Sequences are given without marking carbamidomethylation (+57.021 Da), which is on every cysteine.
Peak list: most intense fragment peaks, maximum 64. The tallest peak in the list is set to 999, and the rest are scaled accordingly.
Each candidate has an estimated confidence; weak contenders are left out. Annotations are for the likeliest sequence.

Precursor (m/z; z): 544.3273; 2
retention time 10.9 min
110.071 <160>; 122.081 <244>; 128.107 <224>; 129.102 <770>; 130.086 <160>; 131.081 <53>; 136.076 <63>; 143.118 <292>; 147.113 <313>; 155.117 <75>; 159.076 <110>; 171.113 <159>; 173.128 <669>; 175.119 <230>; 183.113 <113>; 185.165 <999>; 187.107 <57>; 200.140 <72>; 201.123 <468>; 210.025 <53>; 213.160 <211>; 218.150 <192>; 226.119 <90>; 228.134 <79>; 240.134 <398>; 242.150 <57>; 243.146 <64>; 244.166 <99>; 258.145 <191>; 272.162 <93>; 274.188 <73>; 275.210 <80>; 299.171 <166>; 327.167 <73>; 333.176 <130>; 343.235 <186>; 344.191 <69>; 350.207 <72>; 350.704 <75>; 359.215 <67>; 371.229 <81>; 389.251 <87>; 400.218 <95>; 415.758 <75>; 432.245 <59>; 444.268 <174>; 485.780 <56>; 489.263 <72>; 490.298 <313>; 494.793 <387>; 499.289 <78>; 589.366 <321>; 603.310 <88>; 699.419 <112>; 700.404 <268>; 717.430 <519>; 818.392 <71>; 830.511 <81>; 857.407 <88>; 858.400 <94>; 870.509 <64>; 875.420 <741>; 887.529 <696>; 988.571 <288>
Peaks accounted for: y1-H2O 129.102, y8 887.529, a2 173.128, y6 717.430, b2 201.123, b3-H2O 240.134, y9(2+) 494.793, y5 589.366, y1 147.113, y4 490.298, internal GI-CO 143.118, y9 988.571, y6-NH3 700.404, b3 258.145, a4 343.235, y8(2+) 444.268, internal GIQ 299.171, y1-NH3 130.086, internal GI 171.113, b2-H2O 183.113, y6-H2O 699.419, internal TG 159.076, internal TGIQ 400.218, internal TGI 272.162, y3 389.251, b4 371.229, y7 830.511, y2 275.210, internal QV 228.134, b5 499.289, y6-NH3(2+) 350.704, y7(2+) 415.758, internal QV-CO 200.140, y6-H2O(2+) 350.207, internal TNK 344.191, y6(2+) 359.215, y8-NH3 870.509, internal NK 243.146, internal IQ 242.150, internal TG-CO 131.081
Sequence: VTGIQVTNKK (very strong, 99%)
Monoisotopic mass: 1086.6397 Da | Mass error: +0.3 ppm | Matched intensity: 66% | Cleavages seen: 9 of 9

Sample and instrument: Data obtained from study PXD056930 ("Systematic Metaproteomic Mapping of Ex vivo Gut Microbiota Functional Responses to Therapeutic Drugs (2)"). The sample was digested using trypsin. How were the spectra acquired? On Orbitrap Exploris 480, using HCD.